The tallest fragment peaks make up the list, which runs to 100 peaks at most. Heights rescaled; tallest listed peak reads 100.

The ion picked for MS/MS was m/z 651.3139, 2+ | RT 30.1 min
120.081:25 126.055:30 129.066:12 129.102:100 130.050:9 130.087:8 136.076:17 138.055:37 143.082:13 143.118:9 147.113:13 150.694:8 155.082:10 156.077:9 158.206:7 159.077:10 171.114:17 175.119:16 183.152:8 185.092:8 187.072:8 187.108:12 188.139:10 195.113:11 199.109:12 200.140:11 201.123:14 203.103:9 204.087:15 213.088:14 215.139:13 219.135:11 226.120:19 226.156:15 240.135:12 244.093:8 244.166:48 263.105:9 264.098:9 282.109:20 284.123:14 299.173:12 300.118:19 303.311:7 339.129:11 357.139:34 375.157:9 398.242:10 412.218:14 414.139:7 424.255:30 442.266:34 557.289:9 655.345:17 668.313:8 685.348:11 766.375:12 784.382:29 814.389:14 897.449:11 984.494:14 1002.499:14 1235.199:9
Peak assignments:
147.11 y1
244.17 y2
442.27 y4
557.29 y5
685.35 y6
814.39 y7
984.49 y9
130.05 b1
375.16 b4
129.10 y1-H2O
130.09 y1-NH3
226.16 y2-H2O
424.26 y4-H2O
668.31 y6-NH3
300.12 b3-H2O
357.14 b4-H2O
Proposed sequence: (ac)-SSTGLEQDPTPK
Match probability: 0.99
PTMs: acetylation on the N-terminus | Chemical formula: C54H88N14O23 | Calculated mass: 1300.6147 Da | Bond coverage: 9 of 11 | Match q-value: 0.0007 | Order not fixed by the main ion series: S2-T3, P9-T10

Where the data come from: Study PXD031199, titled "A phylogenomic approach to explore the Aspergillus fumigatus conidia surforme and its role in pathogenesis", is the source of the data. Trypsin shaving of 1e9 conidia for 5 min at 37 C, filtered, acidified, dried; nanoLC (C18, 90 min gradient) on Q Exactive HF, Top15 DDA, positive mode. The sample: material: conidial surface peptides (trypsin shaving); medium: potato dextrose agar. The digest was prepared with trypsin. Acquisition instrument: Q Exactive HF.